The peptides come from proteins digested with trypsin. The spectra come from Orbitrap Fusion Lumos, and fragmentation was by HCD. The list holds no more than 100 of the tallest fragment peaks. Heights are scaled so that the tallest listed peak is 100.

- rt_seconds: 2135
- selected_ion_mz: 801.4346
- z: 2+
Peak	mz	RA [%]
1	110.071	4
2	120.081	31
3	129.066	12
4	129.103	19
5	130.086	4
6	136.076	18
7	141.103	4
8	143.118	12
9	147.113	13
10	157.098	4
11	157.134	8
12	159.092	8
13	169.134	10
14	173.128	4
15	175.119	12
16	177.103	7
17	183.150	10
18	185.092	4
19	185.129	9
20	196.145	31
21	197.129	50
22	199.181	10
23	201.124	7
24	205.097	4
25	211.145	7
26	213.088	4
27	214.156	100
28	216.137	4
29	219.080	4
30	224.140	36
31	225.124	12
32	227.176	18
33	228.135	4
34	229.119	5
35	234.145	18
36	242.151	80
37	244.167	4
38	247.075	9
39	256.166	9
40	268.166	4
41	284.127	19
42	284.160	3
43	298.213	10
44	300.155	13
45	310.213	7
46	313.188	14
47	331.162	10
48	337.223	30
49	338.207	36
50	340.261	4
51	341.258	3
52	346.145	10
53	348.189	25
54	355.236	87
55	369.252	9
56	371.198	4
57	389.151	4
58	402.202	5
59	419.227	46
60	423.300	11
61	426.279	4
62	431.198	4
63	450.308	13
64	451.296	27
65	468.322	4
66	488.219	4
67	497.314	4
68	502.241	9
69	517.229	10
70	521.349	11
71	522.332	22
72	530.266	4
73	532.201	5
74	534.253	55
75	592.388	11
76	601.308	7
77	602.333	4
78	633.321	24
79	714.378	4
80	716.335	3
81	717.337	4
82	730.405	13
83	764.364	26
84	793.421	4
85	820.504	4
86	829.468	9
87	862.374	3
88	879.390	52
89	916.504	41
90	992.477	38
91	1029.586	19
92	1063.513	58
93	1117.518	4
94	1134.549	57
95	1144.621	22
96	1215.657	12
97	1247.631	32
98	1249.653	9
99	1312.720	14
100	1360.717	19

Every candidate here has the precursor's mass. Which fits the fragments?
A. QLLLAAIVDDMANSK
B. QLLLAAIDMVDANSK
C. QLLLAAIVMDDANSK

Option B: QLLLAAIDMVDANSK. Matching the b and y ions to the spectrum gives 13 for A, 16 for B and 14 for C.

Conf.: 0.99
Matched peaks: 129.103 is y1-H2O; 130.086 is y1-NH3; 147.113 is y1; 157.134 is internal LA-CO; 185.129 is internal LA; 199.181 is internal LL-CO; 201.124 is internal ID-CO; 214.156 is a2; 216.137 is y2-H2O; 219.080 is internal DM-CO; 224.140 is b2-H2O; 225.124 is b2-NH3; 227.176 is internal LL; 229.119 is internal ID; 234.145 is y2; 242.151 is b2; 247.075 is internal DM; 256.166 is internal LAA; 298.213 is internal LLA; 300.155 is internal AID; 331.162 is y3-NH3; 337.223 is b3-H2O; 338.207 is b3-NH3; 340.261 is internal LLL; 346.145 is internal DMV; 348.189 is y3; 355.236 is b3; 369.252 is internal LLAA; 402.202 is y4-NH3; 419.227 is y4; 431.198 is y8-H2O²⁺; 450.308 is b4-H2O; 451.296 is b4-NH3; 468.322 is b4; 517.229 is y5-NH3; 521.349 is b5-H2O; 522.332 is b5-NH3; 534.253 is y5; 592.388 is b6-H2O; 633.321 is y6; 764.364 is y7; 879.390 is y8; 992.477 is y9; 1063.513 is y10; 1117.518 is y11-NH3; 1134.549 is y11; 1247.631 is y12; 1360.717 is y13
Looks chimeric with: GFSPADISVQWLQR, charge 2, m/z 802.42; its peaks: 175.119 is y1; 205.097 is b2; 730.405 is y5; 829.468 is y6; 916.504 is y7; 1029.586 is y8; 1144.621 is y9; 1215.657 is y10